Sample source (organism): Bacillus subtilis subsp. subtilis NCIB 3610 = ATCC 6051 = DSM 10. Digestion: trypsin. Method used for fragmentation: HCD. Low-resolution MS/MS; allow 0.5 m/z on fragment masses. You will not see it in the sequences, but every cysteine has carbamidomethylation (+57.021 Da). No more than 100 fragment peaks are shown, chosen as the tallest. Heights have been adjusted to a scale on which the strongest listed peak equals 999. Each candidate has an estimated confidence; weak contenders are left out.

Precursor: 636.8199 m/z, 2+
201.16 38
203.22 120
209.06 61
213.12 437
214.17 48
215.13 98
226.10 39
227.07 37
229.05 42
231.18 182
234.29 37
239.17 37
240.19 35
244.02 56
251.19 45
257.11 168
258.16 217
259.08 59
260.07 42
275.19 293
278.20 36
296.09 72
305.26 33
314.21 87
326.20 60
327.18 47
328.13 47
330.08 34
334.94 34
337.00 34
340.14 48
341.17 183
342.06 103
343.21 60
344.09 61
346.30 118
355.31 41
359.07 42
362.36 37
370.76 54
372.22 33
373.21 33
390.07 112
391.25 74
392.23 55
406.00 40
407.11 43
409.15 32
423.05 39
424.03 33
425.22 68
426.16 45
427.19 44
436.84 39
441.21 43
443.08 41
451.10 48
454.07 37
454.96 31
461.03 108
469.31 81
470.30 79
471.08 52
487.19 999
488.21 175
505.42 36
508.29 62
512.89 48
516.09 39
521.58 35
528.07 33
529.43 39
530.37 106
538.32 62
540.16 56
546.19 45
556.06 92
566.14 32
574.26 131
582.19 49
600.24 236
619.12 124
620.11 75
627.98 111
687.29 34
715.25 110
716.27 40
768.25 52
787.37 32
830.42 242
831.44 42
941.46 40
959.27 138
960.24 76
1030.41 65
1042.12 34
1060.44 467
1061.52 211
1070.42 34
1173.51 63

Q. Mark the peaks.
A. 213.12 is b2, 257.11 is y2-H2O, 258.16 is y2-NH3, 275.19 is y2, 296.09 is b3-H2O, 314.21 is b3, 372.22 is y3-H2O, 390.07 is y3, 425.22 is b4-H2O, 443.08 is b4, 469.31 is y4-H2O, 487.19 is y4, 488.21 is y4 13C, 540.16 is b5-H2O, 582.19 is y5-H2O, 600.24 is y5, 627.98 is parent-H2O 2+, 715.25 is y6, 716.27 is y6 13C, 768.25 is b7-H2O, 830.42 is y7, 831.44 is y7 13C, 941.46 is y8-H2O, 959.27 is y8, 960.24 is y8 13C, 1060.44 is y9, 1061.52 is y9 13C, 1173.51 is y10

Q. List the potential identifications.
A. VLTEDDLPDQK
Posterior probability: 0.99
Other candidates: none in contention

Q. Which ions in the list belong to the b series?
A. b2, b3 and b4.